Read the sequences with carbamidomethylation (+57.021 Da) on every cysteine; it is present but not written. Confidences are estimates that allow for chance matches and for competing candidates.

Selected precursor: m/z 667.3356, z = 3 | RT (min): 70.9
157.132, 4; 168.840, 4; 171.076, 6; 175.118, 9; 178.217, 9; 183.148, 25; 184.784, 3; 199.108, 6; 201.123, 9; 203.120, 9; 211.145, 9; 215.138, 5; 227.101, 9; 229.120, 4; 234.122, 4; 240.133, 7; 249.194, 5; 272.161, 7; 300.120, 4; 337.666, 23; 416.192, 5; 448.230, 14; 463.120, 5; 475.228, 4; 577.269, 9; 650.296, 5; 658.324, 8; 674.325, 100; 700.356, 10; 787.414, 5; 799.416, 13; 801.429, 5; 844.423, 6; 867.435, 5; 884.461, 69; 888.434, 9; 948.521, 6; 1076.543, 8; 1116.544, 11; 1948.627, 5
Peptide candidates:
* LDKVDEVSTEPIPESWR, 99%
PTMs: none
Elemental formula: C88H138N22O31
Calculated monoisotopic mass: 1998.9898 Da
Error: -2.4 ppm
Cleavages seen: 9 of 16
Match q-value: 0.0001
Protein match: Long-chain fatty acid transport protein 2 (SLC27A2, O14975)
Position in protein: 195-211
Order not fixed by the main ion series: L1-D2, K3-E6, S8-E10, S15-W16
Fragment annotation: {"175.118": "y1", "183.148": "PI-CO internal", "199.108": "EP-CO internal", "201.123": "a2", "211.145": "PI internal", "227.101": "EP internal", "229.120": "b2", "337.666": "y5(2+)", "448.230": "y3", "577.269": "y4", "674.325": "y5", "700.356": "b6", "787.414": "y6", "799.416": "b7", "867.435": "y7-NH3", "884.461": "y7", "1116.544": "b10"}

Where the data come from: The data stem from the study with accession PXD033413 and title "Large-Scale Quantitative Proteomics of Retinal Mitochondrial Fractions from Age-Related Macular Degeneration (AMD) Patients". The sample material stems from Homo sapiens. Conditions of this sample: material: retinal pigment epithelium, organelle-enriched fraction; clinical group: no AMD (Minnesota Grading System stage 1). The proteins were cleaved with trypsin. Instrument: Orbitrap Fusion Lumos.